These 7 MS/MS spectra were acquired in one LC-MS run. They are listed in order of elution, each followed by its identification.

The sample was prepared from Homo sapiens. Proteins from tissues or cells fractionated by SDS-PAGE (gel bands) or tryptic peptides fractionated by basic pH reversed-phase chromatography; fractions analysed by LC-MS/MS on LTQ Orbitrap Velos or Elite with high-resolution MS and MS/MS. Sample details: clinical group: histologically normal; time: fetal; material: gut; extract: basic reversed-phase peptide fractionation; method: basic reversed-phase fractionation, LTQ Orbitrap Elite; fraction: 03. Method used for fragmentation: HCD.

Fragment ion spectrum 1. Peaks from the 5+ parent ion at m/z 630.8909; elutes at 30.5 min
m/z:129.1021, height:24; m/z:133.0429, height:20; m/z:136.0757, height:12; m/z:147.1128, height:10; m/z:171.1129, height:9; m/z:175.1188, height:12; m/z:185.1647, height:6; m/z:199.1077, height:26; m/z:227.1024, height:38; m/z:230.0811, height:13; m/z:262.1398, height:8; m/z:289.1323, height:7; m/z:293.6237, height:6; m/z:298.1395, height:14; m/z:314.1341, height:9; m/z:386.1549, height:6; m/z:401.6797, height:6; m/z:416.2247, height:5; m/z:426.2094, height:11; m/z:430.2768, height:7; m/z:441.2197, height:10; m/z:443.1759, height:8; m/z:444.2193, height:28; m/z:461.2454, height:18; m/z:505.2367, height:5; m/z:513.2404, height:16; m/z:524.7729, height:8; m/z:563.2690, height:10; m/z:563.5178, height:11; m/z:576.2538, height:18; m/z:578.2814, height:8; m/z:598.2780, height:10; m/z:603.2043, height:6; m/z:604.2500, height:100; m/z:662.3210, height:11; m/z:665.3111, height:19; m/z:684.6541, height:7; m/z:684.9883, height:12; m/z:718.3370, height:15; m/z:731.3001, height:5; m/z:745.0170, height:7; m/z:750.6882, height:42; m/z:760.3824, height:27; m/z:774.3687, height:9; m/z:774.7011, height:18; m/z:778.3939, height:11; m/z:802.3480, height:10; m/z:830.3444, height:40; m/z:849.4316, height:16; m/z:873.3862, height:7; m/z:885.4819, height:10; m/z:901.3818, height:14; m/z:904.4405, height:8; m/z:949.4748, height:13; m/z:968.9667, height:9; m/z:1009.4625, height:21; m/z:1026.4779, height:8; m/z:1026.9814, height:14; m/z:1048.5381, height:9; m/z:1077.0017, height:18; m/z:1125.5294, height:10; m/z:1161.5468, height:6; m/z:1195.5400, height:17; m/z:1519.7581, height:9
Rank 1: REGTC[Carbamidomethyl]PEAPTDEC[Carbamidomethyl]KPVKWC[Carbamidomethyl]ALSHHER (prob. 99%)
Peak labels: 175.1188: y1; 441.2197: y3; 578.2814: y4; 665.3111: y5; 778.3939: y6; 849.4316: y7; 1009.4625: y8; 505.2367: y8++; 1195.5400: y9; 598.2780: y9++; 662.3210: y10++; 1519.7581: y12; 760.3824: y12++; 904.4405: y14++; 968.9667: y15++; 1026.4779: y16++; 684.6541: y16+++; 1077.0017: y17++; 718.3370: y17+++; 1125.5294: y18++; 750.6882: y18+++; 774.3687: y19+++; 444.2193: b4; 604.2500: b5; 830.3444: b7; 901.3818: b8; 426.2094: b4-H2O; 293.6237: b5-H2O++; 416.2247: a4; 576.2538: a5; 802.3480: a7; 873.3862: a8; 171.1129: internal PT-CO; 199.1077: internal PT; 227.1024: internal PE; 289.1323: internal C[Carbamidomethyl]K; 298.1395: internal PEA; 314.1341: internal PTD; 443.1759: internal PTDE; 603.2043: internal PTDEC[Carbamidomethyl]; 731.3001: internal PTDEC[Carbamidomethyl]K; 133.0429: imm C(cam); 684.9883: y16+++ isotope; 774.7011: y19+++ isotope; 1026.9814: y16++ isotope

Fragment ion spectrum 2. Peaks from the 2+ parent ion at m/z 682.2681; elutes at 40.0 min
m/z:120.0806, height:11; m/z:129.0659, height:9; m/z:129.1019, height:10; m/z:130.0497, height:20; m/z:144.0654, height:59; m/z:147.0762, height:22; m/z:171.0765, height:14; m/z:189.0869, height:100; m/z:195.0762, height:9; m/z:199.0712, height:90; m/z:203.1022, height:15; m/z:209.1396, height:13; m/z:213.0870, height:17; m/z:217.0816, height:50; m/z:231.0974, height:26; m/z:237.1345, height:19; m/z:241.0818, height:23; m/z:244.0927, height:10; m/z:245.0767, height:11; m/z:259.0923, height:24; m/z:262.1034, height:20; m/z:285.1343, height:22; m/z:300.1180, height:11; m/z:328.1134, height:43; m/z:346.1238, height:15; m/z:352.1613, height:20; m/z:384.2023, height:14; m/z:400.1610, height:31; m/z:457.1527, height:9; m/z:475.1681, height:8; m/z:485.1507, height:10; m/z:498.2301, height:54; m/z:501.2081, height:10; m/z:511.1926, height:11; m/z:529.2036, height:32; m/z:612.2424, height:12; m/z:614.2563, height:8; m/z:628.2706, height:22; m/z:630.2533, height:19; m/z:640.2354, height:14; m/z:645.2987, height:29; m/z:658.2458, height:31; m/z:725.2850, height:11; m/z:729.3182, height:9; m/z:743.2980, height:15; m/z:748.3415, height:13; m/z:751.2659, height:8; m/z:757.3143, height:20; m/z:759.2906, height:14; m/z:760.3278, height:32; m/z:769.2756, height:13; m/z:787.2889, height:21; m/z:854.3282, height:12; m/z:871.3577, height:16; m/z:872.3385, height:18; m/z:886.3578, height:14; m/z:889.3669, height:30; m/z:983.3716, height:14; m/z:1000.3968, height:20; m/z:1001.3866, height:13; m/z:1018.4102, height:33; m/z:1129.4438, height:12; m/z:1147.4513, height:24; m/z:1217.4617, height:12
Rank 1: DTEEEDFHVDQ (prob. 99%)
Peak labels: 147.0762: y1; 262.1034: y2; 498.2301: y4; 645.2987: y5; 760.3278: y6; 889.3669: y7; 1018.4102: y8; 1147.4513: y9; 217.0816: b2; 346.1238: b3; 475.1681: b4; 1217.4617: b10; 129.0659: y1-H2O; 130.0497: y1-NH3; 244.0927: y2-H2O; 245.0767: y2-NH3; 628.2706: y5-NH3; 743.2980: y6-NH3; 871.3577: y7-H2O; 872.3385: y7-NH3; 1000.3968: y8-H2O; 1001.3866: y8-NH3; 1129.4438: y9-H2O; 199.0712: b2-H2O; 328.1134: b3-H2O; 457.1527: b4-H2O; 189.0869: a2; 203.1022: internal TE-CO; 209.1396: internal HV-CO; 213.0870: internal TE-H2O; 231.0974: internal TE; 237.1345: internal HV; 241.0818: internal EE-H2O; 259.0923: internal EE; 285.1343: internal FH; 352.1613: internal HVD; 384.2023: internal FHV; 400.1610: internal DFH; 529.2036: internal EDFH; 120.0806: imm F

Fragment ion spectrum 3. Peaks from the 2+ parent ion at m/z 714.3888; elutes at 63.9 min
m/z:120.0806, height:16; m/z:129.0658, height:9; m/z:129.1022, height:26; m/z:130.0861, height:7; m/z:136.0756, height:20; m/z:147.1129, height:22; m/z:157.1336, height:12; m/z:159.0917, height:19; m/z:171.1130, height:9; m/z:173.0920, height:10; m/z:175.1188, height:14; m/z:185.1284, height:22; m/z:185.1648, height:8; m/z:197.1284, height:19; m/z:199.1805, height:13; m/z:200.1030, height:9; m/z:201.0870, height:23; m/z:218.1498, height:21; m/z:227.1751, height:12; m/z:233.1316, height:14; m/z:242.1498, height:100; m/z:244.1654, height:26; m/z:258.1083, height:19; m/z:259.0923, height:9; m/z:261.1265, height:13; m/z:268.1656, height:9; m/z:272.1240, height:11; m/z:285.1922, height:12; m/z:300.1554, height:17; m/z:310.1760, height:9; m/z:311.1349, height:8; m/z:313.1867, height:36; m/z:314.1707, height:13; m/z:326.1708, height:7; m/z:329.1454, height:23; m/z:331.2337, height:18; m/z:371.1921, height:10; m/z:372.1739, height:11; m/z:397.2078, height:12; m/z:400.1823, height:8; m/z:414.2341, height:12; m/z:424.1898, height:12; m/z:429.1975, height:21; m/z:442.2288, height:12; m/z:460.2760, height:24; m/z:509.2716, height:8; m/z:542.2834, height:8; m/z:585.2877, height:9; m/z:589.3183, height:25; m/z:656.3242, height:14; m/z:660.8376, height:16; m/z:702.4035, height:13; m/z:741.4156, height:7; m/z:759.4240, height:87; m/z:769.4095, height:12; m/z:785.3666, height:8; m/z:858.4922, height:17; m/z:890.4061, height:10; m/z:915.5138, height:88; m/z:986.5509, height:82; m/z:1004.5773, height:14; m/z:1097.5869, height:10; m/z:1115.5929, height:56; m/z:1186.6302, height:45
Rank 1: GALAEAGVGLEEIAK (prob. 99%)
Peak labels: 147.1129: y1; 218.1498: y2; 331.2337: y3; 460.2760: y4; 589.3183: y5; 702.4035: y6; 759.4240: y7; 858.4922: y8; 915.5138: y9; 986.5509: y10; 1115.5929: y11; 1186.6302: y12; 129.0658: b2; 242.1498: b3; 313.1867: b4; 442.2288: b5; 129.1022: y1-H2O; 130.0861: y1-NH3; 741.4156: y7-H2O; 1097.5869: y11-H2O; 285.1922: a4; 414.2341: a5; 157.1336: internal AL-CO; 171.1130: internal GL; 173.0920: internal AE-CO; 185.1284: internal AL; 201.0870: internal AE; 258.1083: internal EAG; 259.0923: internal EE; 272.1240: internal AEA; 300.1554: internal GLE; 314.1707: internal LAE; 329.1454: internal AEAG; 372.1739: internal LEE; 429.1975: internal GLEE

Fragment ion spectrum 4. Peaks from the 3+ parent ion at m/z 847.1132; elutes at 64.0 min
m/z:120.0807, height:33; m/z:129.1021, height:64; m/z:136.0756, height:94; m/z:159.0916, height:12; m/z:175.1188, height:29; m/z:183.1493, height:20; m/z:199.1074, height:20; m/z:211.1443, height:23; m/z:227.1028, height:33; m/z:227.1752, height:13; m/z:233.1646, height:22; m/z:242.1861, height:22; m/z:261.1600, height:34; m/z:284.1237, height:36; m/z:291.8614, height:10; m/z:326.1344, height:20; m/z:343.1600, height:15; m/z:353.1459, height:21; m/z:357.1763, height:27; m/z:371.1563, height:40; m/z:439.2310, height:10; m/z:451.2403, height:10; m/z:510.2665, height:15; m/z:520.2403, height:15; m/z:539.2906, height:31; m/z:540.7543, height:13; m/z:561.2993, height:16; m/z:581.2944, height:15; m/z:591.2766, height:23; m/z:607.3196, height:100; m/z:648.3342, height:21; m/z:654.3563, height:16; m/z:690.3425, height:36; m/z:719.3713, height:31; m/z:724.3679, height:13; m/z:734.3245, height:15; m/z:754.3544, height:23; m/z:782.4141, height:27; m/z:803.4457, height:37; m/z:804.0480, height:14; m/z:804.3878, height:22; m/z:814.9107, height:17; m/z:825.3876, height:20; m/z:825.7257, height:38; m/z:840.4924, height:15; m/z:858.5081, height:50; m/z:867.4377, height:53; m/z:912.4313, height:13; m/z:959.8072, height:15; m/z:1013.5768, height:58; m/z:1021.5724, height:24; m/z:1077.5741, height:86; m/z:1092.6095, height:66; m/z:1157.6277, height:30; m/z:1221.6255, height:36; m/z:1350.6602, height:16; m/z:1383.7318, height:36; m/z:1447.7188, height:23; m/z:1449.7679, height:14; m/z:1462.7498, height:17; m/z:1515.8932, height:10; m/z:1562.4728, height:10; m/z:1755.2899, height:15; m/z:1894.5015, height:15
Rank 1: LFLKPSTAYAPEGSPILM[Oxidation]PAYTR (prob. 99%)
Peak labels: 175.1188: y1; 439.2310: y3; 510.2665: y4; 607.3196: y5; 754.3544: y6; 867.4377: y7; 1077.5741: y9; 539.2906: y9++; 1221.6255: y11; 1350.6602: y12; 1447.7188: y13; 724.3679: y13++; 261.1600: b2; 858.5081: b8; 1021.5724: b9; 1092.6095: b10; 1462.7498: b14; 803.4457: y7-CH4SO; 1013.5768: y9-CH4SO; 1157.6277: y11-CH4SO; 1383.7318: y13-CH4SO; 840.4924: b8-H2O; 233.1646: a2; 183.1493: internal PI-CO; 199.1074: internal PE-CO; 211.1443: internal PI; 227.1028: internal PE; 227.1752: internal IL; 242.1861: internal LK; 284.1237: internal PEG; 357.1763: internal PSTA; 371.1563: internal PEGS; 520.2403: internal PSTAY; 581.2944: internal PEGSPI; 591.2766: internal PSTAYA; 120.0807: imm F; 136.0756: imm Y

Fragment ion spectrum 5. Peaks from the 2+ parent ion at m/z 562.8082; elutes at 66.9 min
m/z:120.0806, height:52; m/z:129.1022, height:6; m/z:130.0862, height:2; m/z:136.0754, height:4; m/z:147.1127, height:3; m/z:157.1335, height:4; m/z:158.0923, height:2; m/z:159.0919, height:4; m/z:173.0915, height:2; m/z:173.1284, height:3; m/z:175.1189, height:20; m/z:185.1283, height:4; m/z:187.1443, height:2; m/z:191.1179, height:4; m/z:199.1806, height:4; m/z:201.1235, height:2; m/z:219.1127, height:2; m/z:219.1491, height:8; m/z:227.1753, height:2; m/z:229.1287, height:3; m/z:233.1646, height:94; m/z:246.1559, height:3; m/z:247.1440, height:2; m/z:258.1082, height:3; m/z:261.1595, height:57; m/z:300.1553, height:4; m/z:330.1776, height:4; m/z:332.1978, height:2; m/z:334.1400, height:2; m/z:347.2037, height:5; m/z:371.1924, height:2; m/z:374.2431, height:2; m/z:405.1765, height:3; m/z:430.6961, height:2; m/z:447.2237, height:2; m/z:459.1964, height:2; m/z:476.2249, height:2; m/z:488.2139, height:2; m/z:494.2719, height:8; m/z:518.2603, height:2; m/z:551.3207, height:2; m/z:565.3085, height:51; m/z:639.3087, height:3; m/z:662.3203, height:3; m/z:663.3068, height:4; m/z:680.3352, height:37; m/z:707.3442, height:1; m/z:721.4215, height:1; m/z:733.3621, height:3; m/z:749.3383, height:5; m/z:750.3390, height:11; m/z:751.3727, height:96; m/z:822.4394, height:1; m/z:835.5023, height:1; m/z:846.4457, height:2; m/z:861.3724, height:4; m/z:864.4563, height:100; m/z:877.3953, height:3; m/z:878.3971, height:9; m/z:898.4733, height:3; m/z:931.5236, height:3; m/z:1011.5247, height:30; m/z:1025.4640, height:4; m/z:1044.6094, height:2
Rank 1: IFIADAFTAR (prob. 99%)
Peak labels: 175.1189: y1; 246.1559: y2; 347.2037: y3; 494.2719: y4; 565.3085: y5; 680.3352: y6; 751.3727: y7; 864.4563: y8; 1011.5247: y9; 261.1595: b2; 374.2431: b3; 158.0923: y1-NH3; 229.1287: y2-NH3; 330.1776: y3-NH3; 662.3203: y6-H2O; 663.3068: y6-NH3; 733.3621: y7-H2O; 846.4457: y8-H2O; 233.1646: a2; 157.1335: internal IA-CO; 173.0915: internal TA; 185.1283: internal IA; 191.1179: internal AF-CO; 219.1127: internal AF; 258.1082: internal ADA; 300.1553: internal IAD; 332.1978: internal FIA; 334.1400: internal DAF; 371.1924: internal IADA; 405.1765: internal ADAF; 447.2237: internal FIAD; 120.0806: imm F

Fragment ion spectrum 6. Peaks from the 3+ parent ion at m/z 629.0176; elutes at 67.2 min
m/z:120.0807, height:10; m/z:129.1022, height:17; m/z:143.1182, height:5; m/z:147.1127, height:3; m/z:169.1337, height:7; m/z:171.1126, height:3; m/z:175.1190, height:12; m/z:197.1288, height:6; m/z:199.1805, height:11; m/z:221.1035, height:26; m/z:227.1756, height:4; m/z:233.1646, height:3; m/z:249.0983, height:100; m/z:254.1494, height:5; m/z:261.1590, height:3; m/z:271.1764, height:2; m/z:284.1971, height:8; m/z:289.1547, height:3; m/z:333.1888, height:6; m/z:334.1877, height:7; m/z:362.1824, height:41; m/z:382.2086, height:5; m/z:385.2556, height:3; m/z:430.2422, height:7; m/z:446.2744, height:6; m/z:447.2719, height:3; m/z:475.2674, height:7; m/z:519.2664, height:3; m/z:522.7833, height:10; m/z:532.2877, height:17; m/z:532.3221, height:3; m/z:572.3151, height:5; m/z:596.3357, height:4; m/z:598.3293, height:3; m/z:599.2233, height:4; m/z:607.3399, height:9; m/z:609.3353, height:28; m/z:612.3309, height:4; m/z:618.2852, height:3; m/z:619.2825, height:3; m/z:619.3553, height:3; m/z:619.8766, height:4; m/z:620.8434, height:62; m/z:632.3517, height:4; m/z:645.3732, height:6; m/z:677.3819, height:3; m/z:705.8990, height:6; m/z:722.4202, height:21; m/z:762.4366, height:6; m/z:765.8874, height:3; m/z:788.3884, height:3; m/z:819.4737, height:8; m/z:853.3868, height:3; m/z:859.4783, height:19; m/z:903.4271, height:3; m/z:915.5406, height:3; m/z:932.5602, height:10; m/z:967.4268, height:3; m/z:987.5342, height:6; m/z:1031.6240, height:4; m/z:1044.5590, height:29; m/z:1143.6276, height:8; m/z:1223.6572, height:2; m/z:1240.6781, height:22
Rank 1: [Gln->pyro-Glu]-QHILGLPVGQHIYLSAR (prob. 99%)
Peak labels: 175.1190: y1; 333.1888: y3; 446.2744: y4; 609.3353: y5; 722.4202: y6; 859.4783: y7; 430.2422: y7++; 987.5342: y8; 1044.5590: y9; 522.7833: y9++; 1143.6276: y10; 572.3151: y10++; 1240.6781: y11; 620.8434: y11++; 677.3819: y12++; 705.8990: y13++; 762.4366: y14++; 249.0983: b2; 362.1824: b3; 475.2674: b4; 532.2877: b5; 645.3732: b6; 1223.6572: y11-NH3; 612.3309: y11-NH3++; 221.1035: a2; 334.1877: a3; 447.2719: a4; 143.1182: internal LG-CO; 169.1337: internal PV-CO; 171.1126: internal LG; 197.1288: internal PV; 199.1805: internal IL-CO; 227.1756: internal IL; 254.1494: internal PVG; 284.1971: internal ILG; 382.2086: internal PVGQ; 519.2664: internal PVGQH; 632.3517: internal PVGQHI

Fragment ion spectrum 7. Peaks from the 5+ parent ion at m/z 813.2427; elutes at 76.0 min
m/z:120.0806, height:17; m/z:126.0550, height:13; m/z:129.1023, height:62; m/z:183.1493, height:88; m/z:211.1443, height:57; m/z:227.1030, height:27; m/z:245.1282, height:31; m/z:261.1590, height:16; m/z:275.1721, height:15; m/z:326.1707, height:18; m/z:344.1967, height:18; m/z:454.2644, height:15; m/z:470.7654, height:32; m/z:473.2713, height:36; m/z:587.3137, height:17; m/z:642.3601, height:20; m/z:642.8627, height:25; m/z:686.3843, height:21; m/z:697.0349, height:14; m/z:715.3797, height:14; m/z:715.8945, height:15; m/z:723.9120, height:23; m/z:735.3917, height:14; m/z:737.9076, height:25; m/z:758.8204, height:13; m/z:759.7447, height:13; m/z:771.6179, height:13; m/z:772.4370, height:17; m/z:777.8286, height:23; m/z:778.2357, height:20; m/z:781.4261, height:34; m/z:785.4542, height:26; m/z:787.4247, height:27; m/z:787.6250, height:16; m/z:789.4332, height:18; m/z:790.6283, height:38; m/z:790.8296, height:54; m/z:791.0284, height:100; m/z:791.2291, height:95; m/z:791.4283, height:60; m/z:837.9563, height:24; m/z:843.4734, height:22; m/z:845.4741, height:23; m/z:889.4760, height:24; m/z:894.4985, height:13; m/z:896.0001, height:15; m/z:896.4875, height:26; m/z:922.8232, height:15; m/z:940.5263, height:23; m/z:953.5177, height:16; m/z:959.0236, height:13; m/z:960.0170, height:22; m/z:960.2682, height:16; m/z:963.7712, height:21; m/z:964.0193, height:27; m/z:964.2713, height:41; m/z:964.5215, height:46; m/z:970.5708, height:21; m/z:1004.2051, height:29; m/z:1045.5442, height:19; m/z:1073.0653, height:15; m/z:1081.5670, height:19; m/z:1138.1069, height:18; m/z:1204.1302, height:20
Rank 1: IPPEVKFNKPFVFLMIEQNTKSPLFM[Oxidation]GKVVNPTQK (prob. 90%)
Peak labels: 275.1721: y2; 473.2713: y4; 587.3137: y5; 686.3843: y6; 785.4542: y7; 970.5708: y9; 737.9076: y13++; 781.4261: y14++; 845.4741: y15++; 896.0001: y16++; 1081.5670: y19++; 1138.1069: y20++; 889.4760: y23+++; 790.6283: y34^5; 211.1443: b2; 772.4370: b13++; 894.4985: b15++; 129.1023: y1-H2O; 1073.0653: y19-NH3++; 183.1493: a2; 326.1707: internal PEV; 344.1967: internal PFV; 454.2644: internal PEVK; 715.3797: internal PEVKFN; 735.3917: internal PFVFLM; 120.0806: imm F; 790.8296: y34^5 isotope; 791.0284: y34^5 2nd isotope; 791.2291: y34^5 3rd isotope